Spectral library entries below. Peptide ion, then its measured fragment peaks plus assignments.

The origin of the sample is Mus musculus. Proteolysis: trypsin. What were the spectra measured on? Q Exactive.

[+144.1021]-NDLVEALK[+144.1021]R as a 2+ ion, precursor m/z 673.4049
110.07,7
120.08,4
136.07,3
145.11,26 [intact tag]
158.09,5 [y1-NH3]
163.12,4
175.12,42 [y1]
228.18,7
231.16,5 [a1]
246.16,4
255.15,7
259.15,19 [b1]
291.21,11
301.20,4
302.19,5
357.15,4 [b2-NH3]
374.18,82 [b2]
387.28,7
414.28,5
429.26,4
430.29,5 [y2-NH3]
447.32,7 [y2]
459.27,11 [a3]
470.24,4 [b3-NH3]
471.23,4
486.82,8 [y7++]
487.26,42 [b3]
500.37,3
557.34,4
558.34,7 [a4]
560.29,8
560.40,9 [y3]
571.40,5
584.32,4
586.33,15 [b4]
595.36,4
614.41,6 [y4-NH3]
629.38,5
631.44,33 [y4]
643.39,8
664.40,4 [precursor-H2O++]
664.89,15 [precursor-NH3++]
685.44,4
700.45,7
715.38,13 [b5]
742.47,4 [y5-H2O]
743.45,9 [y5-NH3]
760.48,44 [y5]
786.41,12 [b6]
798.52,5
842.52,5 [y6-NH3]
859.55,41 [y6]
955.61,6 [y7-NH3]
972.63,44 [y7]
1027.60,7
1070.63,7 [y8-NH3]
1087.66,30 [y8]
1141.67,5
1167.66,4
1184.68,17
1200.70,7
1201.70,100
1212.68,5
1213.68,6
P(correct): 99%

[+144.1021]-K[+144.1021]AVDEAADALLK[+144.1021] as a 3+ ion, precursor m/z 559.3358
102.06,7 [immonium E]
110.07,16
120.08,14
136.08,18
145.11,36 [intact tag]
163.12,10
173.13,8
175.12,35
183.11,11
201.12,11
215.14,7
217.08,7
228.18,7
246.16,7
255.15,6
258.11,7 [int(AAD)]
258.19,8
259.15,11
274.15,12
280.21,10
283.66,8
288.20,6
291.21,100 [y1]
294.21,8 [b3++]
312.15,24
330.17,19
351.72,66 [b4++]
358.22,10
362.25,37
387.24,12
402.25,8
404.30,53 [y2]
416.24,36 [b5++]
451.76,23 [b6++]
457.29,6
471.27,10
475.34,16
487.28,7 [b7++]
517.38,17 [y3]
521.29,6
544.79,32 [b8++]
576.38,35
588.42,15 [y4]
589.35,10
597.36,9
615.35,8
632.41,11
647.42,9
660.38,8
675.45,31
702.44,15 [b4]
703.45,16 [y5]
759.45,12
774.49,7 [y6]
788.54,6
825.47,7
831.48,9 [b5]
858.52,8
873.46,8
902.52,7 [b6]
972.55,31
973.59,36
975.57,6
1088.58,6 [b8]
P(correct): 99%

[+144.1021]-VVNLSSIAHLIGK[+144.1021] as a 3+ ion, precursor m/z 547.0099
101.07,7
102.06,8
110.07,64 [immonium H]
120.08,100
136.08,19
145.11,22 [intact tag]
159.09,10
165.10,10
175.12,17
181.11,6 [int(AH-CO)]
183.15,7
200.10,19
201.09,18
209.10,8 [int(AH)]
218.11,6
223.15,9 [int(HL-CO)]
231.11,9
244.18,7 [b1]
251.15,10 [int(HL)]
258.19,9
276.13,15
291.21,38 [y1]
315.21,6
322.19,7 [int(IAH)]
343.25,6 [b2]
348.15,6
348.24,60 [y2]
356.23,14 [y5++]
359.24,13
363.72,6
381.72,17
400.30,11
404.26,7
428.30,20
432.26,16
457.29,19 [b3]
458.31,7
461.32,78 [y3]
485.32,61
533.31,11 [b9++]
570.37,22 [b4]
570.41,14
574.41,47 [y4]
579.33,9
598.41,47
621.38,7
636.34,6
639.40,11 [b5-H2O]
657.41,10 [b5]
699.45,12
708.42,12
711.46,15 [y5]
712.46,5
718.39,10
726.43,32 [b6-H2O]
727.45,91
735.41,7
744.44,21 [b6]
782.50,11 [y6]
831.47,8
839.51,19 [b7-H2O]
857.52,7 [b7]
874.52,6
928.56,26 [b8]
P(correct): 99%

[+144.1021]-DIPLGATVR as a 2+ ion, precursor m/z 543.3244
110.07,32
120.08,10
136.08,30
141.10,8
145.11,40 [intact tag]
158.09,15 [y1-NH3]
163.12,8
169.10,9
175.12,79 [y1]
188.15,35
216.15,14
230.20,6
258.14,6
258.19,15
260.14,83 [b1]
268.17,8 [int(PLG)]
272.14,6
274.14,9
284.12,11
291.21,33
301.20,7
329.23,6
339.20,6 [int(PLGA)]
345.23,11 [a2]
366.73,7
373.22,17 [b2]
384.22,7
386.26,6
388.27,77
412.27,11
418.22,11
426.28,7
430.26,6
472.27,7
485.32,13
489.30,6
503.29,14 [y5]
506.30,6
515.29,8
517.29,28
521.79,8
537.24,9
586.31,25
599.36,8
616.38,13 [y6]
630.38,23
655.33,6
656.32,7
670.40,8
684.31,11
696.41,8 [y7-NH3]
699.41,14
713.43,100 [y7]
755.38,10
756.38,16
826.42,30
826.52,27 [y8]
868.46,8
869.46,24
924.42,8
939.50,9
940.50,54
941.45,30
941.54,33
P(correct): 99%